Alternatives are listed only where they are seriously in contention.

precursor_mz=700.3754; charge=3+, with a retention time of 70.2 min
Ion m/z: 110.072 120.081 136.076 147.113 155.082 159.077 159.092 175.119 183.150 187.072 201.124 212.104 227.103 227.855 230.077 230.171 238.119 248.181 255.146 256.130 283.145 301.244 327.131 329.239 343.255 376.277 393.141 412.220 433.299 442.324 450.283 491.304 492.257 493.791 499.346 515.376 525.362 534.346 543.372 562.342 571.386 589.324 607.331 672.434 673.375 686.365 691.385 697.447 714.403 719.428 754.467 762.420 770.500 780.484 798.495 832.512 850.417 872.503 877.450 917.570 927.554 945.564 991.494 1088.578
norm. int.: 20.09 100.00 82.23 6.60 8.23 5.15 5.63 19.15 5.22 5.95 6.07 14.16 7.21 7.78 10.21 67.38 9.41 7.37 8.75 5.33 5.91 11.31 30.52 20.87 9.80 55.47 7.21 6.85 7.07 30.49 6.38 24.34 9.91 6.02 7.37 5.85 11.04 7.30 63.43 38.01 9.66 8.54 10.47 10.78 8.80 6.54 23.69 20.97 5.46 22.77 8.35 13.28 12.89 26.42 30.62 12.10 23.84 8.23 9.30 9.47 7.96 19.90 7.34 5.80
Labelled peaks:
- immonium F, 120.081
- immonium Y, 136.076
- PG internal, 155.082
- GT internal, 159.077
- DA internal, 187.072
- ND internal, 230.077
- whole tag, 230.171
- TPG-H2O internal, 238.119
- TPG internal, 256.130
- a1, 301.244
- b1, 329.239
- y1, 376.277
- YND internal, 393.141
- b2, 442.324
- y2, 491.304
- a3, 515.376
- b3-H2O, 525.362
- b3, 543.372
- y3, 562.342
- y4-H2O, 673.375
- y4, 691.385
- b5, 697.447
- y5, 762.420
- a6, 770.500
- b6-H2O, 780.484
- b6, 798.495
- y6, 877.450
- a7, 917.570
- b7-H2O, 927.554
- b7, 945.564
- y7, 991.494
First choice: (+229.16)-VLTPGTFYNDAEADK(+229.16)
Reliability: 99%
Not ruled out: none found
Modifications: a TMT 6/10/11-plex tag on the N-terminus and a TMT 6/10/11-plex tag on K15
Share of listed intensity explained: 69%
Bond coverage: 13 of 14
Organism: Drosophila melanogaster
Neutral mass: 2098.104 Da
Order not fixed by the main ion series: P4-G5

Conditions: In terms of species, the sample is from Drosophila melanogaster. Cleaved with trypsin. How were the ions fragmented? By HCD.